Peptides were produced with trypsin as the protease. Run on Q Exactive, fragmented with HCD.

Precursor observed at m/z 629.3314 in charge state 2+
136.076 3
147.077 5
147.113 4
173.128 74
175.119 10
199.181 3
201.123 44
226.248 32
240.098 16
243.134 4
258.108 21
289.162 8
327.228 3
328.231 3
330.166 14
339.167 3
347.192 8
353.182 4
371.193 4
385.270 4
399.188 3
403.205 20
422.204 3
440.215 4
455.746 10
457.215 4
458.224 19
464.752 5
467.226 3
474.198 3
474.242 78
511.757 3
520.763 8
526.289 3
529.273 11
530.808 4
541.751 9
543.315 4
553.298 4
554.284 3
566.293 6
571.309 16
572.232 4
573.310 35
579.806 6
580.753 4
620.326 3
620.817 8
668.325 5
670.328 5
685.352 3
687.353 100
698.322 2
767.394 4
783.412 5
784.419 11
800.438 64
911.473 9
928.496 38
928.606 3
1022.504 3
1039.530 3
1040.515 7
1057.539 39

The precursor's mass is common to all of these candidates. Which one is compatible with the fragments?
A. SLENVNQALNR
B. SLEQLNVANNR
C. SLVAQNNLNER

B = SLEQLNVANNR.

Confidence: secure, 99%
Ion assignments:
687.35	y(6)
474.24	y(4)
173.13	a(2)
800.44	y(7)
201.12	b(2)
1057.54	y(9)
928.50	y(8)
573.31	y(5)
258.11	int EQ
403.21	y(3)
458.22	b(4)
240.10	int EQ-H2O
571.31	b(5)
330.17	b(3)
529.27	y(9)^2+
784.42	b(7)
175.12	y(1)
911.47	y(8)-NH3
520.76	y(9)-NH3^2+
289.16	y(2)
620.82	precursor-NH3^2+
1040.52	y(9)-NH3
670.33	y(6)-NH3
464.75	y(8)^2+
783.41	y(7)-NH3
668.33	b(6)-NH3
543.32	a(5)
243.13	int LE
371.19	int LEQ
353.18	int LEQ-H2O
553.30	b(5)-H2O
440.22	b(4)-H2O
457.22	y(4)-NH3
767.39	b(7)-NH3
620.33	precursor-H2O^2+
685.35	b(6)
1039.53	y(9)-H2O
554.28	b(5)-NH3